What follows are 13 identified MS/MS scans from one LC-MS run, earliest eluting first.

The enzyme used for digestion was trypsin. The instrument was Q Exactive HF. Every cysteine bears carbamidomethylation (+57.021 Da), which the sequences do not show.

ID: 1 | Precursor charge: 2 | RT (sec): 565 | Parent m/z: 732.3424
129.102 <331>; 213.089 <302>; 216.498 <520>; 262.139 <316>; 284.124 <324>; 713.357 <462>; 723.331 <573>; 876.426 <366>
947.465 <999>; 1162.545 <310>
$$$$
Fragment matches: y2 +DK (262.14); y6 (713.36); y7 +Y (876.43); y8 +A (947.47); y10 +SQ (1162.55); y1-H2O (129.10); b2-H2O (213.09); b3-H2O (284.12); precursor-H2O^2 (723.33)
Possible peptides: {"ETASQAYHDAKDK": "90%"}
Chemical formula: C61H94N18O24
Precursor mass error: +1.0 ppm

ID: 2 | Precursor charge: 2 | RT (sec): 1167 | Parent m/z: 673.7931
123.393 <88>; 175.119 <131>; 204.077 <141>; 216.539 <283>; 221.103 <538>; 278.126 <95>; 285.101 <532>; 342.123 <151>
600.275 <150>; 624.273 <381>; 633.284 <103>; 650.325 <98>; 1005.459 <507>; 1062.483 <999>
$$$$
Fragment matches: y1 +R (175.12); y6 (650.33); y9 +PEE (1005.46); y10 +G (1062.48); y11^2 +H (600.28); b2 +M[Oxidation]H (285.10); b3 +G (342.12); b2-CH4SO (221.10); b3-CH4SO (278.13)
Possible peptides: {"M[Oxidation]HGPEEAAFADR": "90%"}
Chemical formula: C56H83N17O20S
Precursor mass error: -0.3 ppm

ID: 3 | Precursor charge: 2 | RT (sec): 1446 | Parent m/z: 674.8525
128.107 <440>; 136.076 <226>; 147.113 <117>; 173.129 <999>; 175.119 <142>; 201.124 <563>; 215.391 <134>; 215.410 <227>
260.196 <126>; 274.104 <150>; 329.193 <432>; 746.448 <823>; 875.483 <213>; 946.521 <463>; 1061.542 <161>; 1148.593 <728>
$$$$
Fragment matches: y1 +K (147.11); y2 +I (260.20); y7 (746.45); y8 +E (875.48); y9 +A (946.52); y10 +D (1061.54); b2 +VT (201.12); a2 (173.13); internal-SDA (274.10)
Possible peptides: {"VTSDAESGQTIIK": "99%"}
Chemical formula: C56H97N15O23
Precursor mass error: +1.7 ppm

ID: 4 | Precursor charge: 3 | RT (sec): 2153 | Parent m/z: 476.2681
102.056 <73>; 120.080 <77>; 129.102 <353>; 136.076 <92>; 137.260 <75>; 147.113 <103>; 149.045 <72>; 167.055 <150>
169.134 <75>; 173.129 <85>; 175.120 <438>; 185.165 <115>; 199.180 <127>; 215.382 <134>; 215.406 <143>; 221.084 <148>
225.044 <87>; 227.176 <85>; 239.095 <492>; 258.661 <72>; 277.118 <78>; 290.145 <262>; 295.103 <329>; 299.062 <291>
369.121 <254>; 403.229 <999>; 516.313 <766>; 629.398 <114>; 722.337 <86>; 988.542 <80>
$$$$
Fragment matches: y1 +R (175.12); y2 +D (290.15); y3 +L (403.23); y4 +L (516.31); y4^2 (258.66); y5 +L (629.40); y8 +TEE (988.54); internal-LL-CO (199.18); internal-LL (227.18); immonium E (102.06)
Possible peptides: {"NPVKTEELLLDR": "99%"}
Chemical formula: C62H107N17O21
Precursor mass error: -0.2 ppm

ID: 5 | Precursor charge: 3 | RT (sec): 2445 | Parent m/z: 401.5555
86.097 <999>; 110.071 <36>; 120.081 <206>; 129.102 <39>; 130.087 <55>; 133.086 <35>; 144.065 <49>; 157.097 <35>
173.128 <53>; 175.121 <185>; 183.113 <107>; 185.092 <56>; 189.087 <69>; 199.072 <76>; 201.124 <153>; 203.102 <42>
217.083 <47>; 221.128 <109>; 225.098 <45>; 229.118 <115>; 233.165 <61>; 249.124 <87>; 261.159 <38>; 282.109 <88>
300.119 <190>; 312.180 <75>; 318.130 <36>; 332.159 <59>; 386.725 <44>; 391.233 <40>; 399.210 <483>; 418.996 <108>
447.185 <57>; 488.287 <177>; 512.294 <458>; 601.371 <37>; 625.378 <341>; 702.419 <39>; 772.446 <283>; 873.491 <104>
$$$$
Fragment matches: y1 +R (175.12); y2 +H (312.18); y3 +S (399.21); y4 +I (512.29); y5 +L (625.38); y6 +F (772.45); y6^2 (386.73); y7 +T (873.49); b2 +ID (229.12); a2 (201.12); internal-TT-H2O (185.09); internal-DT-CO (189.09); internal-DT-H2O (199.07); internal-TT (203.10); internal-DT (217.08); internal-TF-CO (221.13); internal-SH (225.10); internal-FL-CO (233.17); internal-TF (249.12); internal-FL (261.16); internal-DTT-H2O (300.12); internal-DTT (318.13); immonium L/I (86.10); immonium H (110.07); immonium F (120.08)
Possible peptides: {"IDTTFLISHR": "99%"}
Chemical formula: C54H87N15O16
Precursor mass error: -0.7 ppm

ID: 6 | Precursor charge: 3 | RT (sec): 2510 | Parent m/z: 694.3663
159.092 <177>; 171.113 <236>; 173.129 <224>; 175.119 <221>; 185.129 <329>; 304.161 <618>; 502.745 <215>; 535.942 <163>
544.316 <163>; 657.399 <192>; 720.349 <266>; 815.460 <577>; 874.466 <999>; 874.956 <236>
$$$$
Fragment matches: y1 +R (175.12); y4 +QIQ (544.32); y5 +L (657.40); y7 +SA (815.46); y14^2 (874.47); b2 +IG (171.11); internal-AL (185.13); immonium W (159.09)
Possible peptides: {"IGYPDKWKDYSALQIQR": "90%"}
Chemical formula: C96H145N25O27
Precursor mass error: +1.4 ppm

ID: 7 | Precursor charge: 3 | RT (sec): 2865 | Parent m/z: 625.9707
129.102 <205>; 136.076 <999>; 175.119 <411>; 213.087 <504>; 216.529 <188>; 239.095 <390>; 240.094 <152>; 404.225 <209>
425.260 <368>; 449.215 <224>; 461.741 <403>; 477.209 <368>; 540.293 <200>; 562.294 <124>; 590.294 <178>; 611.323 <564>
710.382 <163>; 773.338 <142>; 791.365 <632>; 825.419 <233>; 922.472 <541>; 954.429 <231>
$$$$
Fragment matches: y1 +R (175.12); y3 +HL (425.26); y4 +D (540.29); y5 +A (611.32); y6 +V (710.38); y7 +D (825.42); y8 +P (922.47); y8^2 (461.74); b4 (477.21); b5 +L (590.29); b7 +SN (791.37); b8 +Y (954.43); a4 (449.22); a5 (562.29); internal-PD (213.09); immonium Y (136.08)
Possible peptides: {"[Gln->pyro-Glu]-QLDHLSNYPDVADHLR": "99%"}
Chemical formula: C82H122N24O27
Precursor mass error: -0.5 ppm

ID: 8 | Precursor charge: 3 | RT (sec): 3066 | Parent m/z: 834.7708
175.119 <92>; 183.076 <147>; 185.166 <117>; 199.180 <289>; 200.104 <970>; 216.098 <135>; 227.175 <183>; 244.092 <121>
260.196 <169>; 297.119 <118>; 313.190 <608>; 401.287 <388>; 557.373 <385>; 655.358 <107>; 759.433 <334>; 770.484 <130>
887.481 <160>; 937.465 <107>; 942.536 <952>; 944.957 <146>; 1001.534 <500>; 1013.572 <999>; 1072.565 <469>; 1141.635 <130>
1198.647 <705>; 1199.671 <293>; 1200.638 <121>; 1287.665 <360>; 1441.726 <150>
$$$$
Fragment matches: y2 +LK (260.20); y7 (759.43); y8 +Q (887.48); y9 +N (1001.53); y10 +A (1072.57); y11 +Q (1200.64); y12 +S (1287.67); b2 +AQ (200.10); b3 +I (313.19); b2-NH3 (183.08); internal-SQ (216.10)
Possible peptides: {"AQILSQASTAMLSQANQSQQGVLK": "90%"}
Chemical formula: C104H180N32O37S
Precursor mass error: -0.1 ppm
Probably co-isolated: LLDQGQAGDNVGVLLR (2+, m/z 834.46): y1 (175.12); b2 (227.18); y3 (401.29); y5 (557.37); y7 (770.48); y9 (942.54); y10 (1013.57); y11 (1141.64); y12 (1198.65); y14 (1441.73)

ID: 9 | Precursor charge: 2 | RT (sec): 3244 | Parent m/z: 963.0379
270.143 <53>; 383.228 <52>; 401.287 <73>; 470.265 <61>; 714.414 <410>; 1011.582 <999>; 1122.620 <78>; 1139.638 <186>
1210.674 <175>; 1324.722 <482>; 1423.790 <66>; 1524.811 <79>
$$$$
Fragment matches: y3 +LIR (401.29); y6 +PTD (714.41); y9 +PTV (1011.58); y10 +Q (1139.64); y11 +A (1210.67); y12 +N (1324.72); y13 +V (1423.79); y10-NH3 (1122.62); b3-H2O (270.14); b4-H2O (383.23)
Possible peptides: {"LSSITVNAQPTVPTDLIR": "90%"}
Chemical formula: C84H145N23O28
Precursor mass error: -0.9 ppm

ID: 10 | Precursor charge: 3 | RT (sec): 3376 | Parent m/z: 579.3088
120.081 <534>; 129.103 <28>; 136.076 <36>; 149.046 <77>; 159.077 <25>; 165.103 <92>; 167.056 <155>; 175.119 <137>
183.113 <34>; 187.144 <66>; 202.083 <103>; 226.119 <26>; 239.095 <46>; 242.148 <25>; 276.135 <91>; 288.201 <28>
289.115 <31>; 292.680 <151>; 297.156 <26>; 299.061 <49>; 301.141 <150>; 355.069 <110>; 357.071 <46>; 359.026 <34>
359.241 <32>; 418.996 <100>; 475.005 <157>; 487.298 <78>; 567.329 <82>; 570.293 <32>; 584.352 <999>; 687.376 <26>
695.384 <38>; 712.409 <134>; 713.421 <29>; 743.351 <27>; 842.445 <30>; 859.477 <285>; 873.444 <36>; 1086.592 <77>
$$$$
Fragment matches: y1 +R (175.12); y2 +I (288.20); y3 +A (359.24); y4 +Q (487.30); y5 +P (584.35); y5^2 (292.68); y6 +Q (712.41); y7 +F (859.48); b2 +SN (202.08); b3 +S (289.12); y5-NH3 (567.33); y6-NH3 (695.38); y7-NH3 (842.45); internal-QP (226.12); internal-IGA (242.15); internal-FQ (276.14); internal-PQA (297.16); immonium F (120.08)
Possible peptides: {"SNSFTIGAVFQPQAIR": "99%"}
Chemical formula: C78H122N22O23
Precursor mass error: -0.4 ppm

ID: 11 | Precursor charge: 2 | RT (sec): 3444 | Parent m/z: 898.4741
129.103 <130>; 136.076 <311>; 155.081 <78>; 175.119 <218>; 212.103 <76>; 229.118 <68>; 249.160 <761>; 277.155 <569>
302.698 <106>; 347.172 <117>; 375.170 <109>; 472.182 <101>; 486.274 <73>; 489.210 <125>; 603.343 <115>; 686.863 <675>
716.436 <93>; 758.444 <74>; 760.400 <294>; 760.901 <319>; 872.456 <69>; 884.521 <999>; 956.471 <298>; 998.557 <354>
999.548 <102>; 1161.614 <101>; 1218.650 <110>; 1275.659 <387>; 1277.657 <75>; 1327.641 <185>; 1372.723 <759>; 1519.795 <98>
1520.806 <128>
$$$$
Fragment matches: y1 +R (175.12); y5 (603.34); y6 +L (716.44); y8 +PA (884.52); y9 +N (998.56); y10 +Y (1161.61); y11 +G (1218.65); y12 +G (1275.66); y13 +P (1372.72); y13^2 (686.86); y14 +F (1519.80); y14^2 (760.40); b2 +YI (277.16); a2 (249.16); internal-PG (155.08); internal-NP (212.10); internal-PGGYN (489.21); immonium Y (136.08); y14^2 iso1 (760.90); y14 iso1 (1520.81)
Possible peptides: {"YIFPGGYNPALSEIVR": "99%"}
Chemical formula: C85H126N20O23
Precursor mass error: +1.8 ppm

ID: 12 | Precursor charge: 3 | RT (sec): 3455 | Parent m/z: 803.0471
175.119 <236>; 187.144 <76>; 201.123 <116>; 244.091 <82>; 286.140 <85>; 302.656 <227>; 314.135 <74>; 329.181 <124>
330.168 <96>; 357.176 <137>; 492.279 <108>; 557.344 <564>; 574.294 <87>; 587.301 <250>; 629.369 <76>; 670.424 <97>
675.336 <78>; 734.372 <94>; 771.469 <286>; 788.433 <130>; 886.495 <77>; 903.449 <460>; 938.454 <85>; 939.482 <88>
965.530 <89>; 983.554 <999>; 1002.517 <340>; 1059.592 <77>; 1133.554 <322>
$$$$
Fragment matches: y1 +R (175.12); y5 (557.34); y6 +L (670.42); y7 +T (771.47); y8 +D (886.50); y9 +P (983.55); y9^2 (492.28); b3 +GAD (244.09); b4 +I (357.18); y9-H2O (965.53); a4 (329.18); internal-PDT (314.14); internal-DTL (330.17)
Possible peptides: {"GADIVFECAGGESMPDTLPLATR": "90%"}
Chemical formula: C102H163N27O36S2
Precursor mass error: -0.0 ppm

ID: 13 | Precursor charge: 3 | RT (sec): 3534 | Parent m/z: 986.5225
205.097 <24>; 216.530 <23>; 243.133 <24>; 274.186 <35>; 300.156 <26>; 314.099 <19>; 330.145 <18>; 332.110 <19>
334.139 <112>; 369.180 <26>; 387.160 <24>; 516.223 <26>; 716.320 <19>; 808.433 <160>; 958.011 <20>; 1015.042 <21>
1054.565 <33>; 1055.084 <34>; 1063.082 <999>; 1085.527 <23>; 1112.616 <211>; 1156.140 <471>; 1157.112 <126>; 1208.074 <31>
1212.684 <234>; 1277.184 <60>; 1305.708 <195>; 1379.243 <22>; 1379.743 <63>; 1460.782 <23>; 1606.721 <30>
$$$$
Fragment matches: y14^2 (808.43); y17^2 +LAD (958.01); y19^2 +PL (1063.08); y20^2 +V (1112.62); y21^2 +S (1156.14); y22^2 +L (1212.68); y23^2 +E (1277.18); y24^2 +G (1305.71); y25^2 +F (1379.24); y19-NH3^2 (1054.57); b3-H2O (330.15); b4-H2O (387.16); b7-H2O (716.32); internal-FG (205.10); internal-EL (243.13); internal-GEL (300.16); internal-FGE (334.14); y25^2 iso1 (1379.74)
Possible peptides: {"EAFGELSVPLLADRPFFHELTLTGAAR": "90%"}
Chemical formula: C136H209N35O39
Precursor mass error: +0.3 ppm